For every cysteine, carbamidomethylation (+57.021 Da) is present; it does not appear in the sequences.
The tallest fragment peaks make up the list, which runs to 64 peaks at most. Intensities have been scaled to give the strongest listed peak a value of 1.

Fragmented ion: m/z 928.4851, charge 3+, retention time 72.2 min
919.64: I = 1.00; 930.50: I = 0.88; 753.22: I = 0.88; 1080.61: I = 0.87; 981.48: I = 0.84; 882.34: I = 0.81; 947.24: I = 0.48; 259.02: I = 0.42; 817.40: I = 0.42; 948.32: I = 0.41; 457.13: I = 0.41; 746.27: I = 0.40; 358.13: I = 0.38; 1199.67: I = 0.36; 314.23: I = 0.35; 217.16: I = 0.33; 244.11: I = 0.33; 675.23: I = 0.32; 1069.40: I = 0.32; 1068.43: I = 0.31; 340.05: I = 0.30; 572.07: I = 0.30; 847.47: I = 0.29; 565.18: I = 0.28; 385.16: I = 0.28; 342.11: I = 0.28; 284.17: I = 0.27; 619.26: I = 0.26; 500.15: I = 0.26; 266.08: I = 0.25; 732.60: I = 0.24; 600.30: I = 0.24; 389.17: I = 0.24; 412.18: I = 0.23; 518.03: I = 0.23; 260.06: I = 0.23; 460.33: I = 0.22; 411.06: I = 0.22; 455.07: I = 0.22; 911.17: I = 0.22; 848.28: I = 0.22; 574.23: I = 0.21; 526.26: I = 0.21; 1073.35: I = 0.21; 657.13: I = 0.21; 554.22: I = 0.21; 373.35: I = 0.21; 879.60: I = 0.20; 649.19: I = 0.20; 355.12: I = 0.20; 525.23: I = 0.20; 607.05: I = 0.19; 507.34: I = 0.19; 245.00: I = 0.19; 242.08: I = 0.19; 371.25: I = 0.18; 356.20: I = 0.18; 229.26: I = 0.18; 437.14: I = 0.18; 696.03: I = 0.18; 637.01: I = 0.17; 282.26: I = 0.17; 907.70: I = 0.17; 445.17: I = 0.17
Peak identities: 373.35 y3+, 619.26 y5+, 817.40 y7+, 1068.43 y10+, 1199.67 y11+, 600.30 y11++, 879.60 y26+++, 342.11 b3+, 947.24 b9+, 242.08 y2-H2O+, 355.12 y3-H2O+, 411.06 b4-H2O+, 217.16 a2+, 314.23 a3+
Possible identities:
  M[Oxidation]PPSSNAFVPSVAGLIMGGHVVMDLLK 90%
PTMs: oxidation on M1; Molecular formula: C124H203N31O35S3; Calculated monoisotopic mass: 2782.4220 Da; Mass error: +4.1 ppm; Explained intensity: 20%; Protein: tRNA threonylcarbamoyladenosine dehydratase (tcdA, O32037); Protein positions: 218-244; Observed mass: 2782.433 Da

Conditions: The sample analysed here came from Bacillus subtilis subsp. subtilis NCIB 3610 = ATCC 6051 = DSM 10. Conditions of this sample: strain: NCIB 3610; material: pellicle biofilm cells; time: 28 h. The digestion used trypsin. Spectra were acquired by HCD fragmentation. Expect fragment mass errors of up to 0.5 m/z.